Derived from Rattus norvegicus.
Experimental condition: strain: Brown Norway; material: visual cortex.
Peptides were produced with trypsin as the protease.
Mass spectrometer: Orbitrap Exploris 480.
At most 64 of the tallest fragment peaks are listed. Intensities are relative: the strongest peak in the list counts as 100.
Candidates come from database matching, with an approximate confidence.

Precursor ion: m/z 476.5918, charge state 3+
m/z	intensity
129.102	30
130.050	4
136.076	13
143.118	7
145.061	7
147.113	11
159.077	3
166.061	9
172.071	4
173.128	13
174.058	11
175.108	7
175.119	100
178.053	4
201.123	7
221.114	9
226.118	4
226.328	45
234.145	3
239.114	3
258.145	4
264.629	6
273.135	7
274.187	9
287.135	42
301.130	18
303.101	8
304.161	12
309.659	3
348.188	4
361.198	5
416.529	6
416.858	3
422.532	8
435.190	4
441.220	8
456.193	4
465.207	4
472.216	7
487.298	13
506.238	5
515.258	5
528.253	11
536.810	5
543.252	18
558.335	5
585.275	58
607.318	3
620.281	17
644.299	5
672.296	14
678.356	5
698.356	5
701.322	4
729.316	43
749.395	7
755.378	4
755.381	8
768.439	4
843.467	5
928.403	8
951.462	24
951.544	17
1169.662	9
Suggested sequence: SGNPTKGLDAPSKR
Estimated confidence: 99%
Theoretical neutral mass: 1426.7528 Da | Precursor error: +0.5 ppm | Share of listed intensity explained: 20% | Cleavages seen: 7 of 13 | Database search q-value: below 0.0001 | Protein match: SRC kinase signaling inhibitor 1 (Srcin1, Q9QXY2) | Location: 921-934 | Order not fixed by the main ion series: S1-G2, T5-K6, G7-D9, P11-K13
Ion assignments: b2 at 145.061, y1 at 175.119, y4 at 487.298, y10^2 at 536.810, y5 at 558.335, y7-18 at 768.439, y8 at 843.467, y11 at 1169.662